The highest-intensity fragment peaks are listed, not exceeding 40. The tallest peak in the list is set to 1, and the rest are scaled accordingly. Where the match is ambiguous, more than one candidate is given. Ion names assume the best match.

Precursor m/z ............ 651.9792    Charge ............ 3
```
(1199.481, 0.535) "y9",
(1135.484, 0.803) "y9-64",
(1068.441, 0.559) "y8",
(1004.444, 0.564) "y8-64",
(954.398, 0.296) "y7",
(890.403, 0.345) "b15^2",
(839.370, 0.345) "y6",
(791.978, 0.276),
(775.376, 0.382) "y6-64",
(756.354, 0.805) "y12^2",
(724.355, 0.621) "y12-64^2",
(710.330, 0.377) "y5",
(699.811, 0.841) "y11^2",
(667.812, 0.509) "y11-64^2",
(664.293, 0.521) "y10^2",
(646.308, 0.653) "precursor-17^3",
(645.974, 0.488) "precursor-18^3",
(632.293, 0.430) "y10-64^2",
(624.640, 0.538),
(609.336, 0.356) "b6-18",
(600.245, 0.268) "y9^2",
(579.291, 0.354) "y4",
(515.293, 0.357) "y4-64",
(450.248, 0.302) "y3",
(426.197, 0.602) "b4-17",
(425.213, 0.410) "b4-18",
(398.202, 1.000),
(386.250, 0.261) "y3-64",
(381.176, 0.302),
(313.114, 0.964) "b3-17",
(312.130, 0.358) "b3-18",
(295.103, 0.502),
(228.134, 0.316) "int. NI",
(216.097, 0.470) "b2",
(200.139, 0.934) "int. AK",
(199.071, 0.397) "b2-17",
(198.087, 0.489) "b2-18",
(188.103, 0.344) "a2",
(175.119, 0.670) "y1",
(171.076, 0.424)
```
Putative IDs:
1) QSNILAKMNDEMEKM(+15.99)R: 99%
Mods: oxidation on M15; Molecular formula: C78H136N24O28S3; Monoisotopic mass: 1952.9118 Da; Precursor mass error: +2.0 ppm; Share of listed intensity explained: 85%; Cleavages seen: 12 of 15; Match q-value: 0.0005; Observed mass: 1952.916 Da; Stretches of unproven order: Q1-S2, N3-I4, K14-M15

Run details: Species in the dataset: Homo sapiens and Doryteuthis pealeii. Digestion: trypsin. Fragmentation was carried out by HCD, with Orbitrap Exploris 480 as the instrument.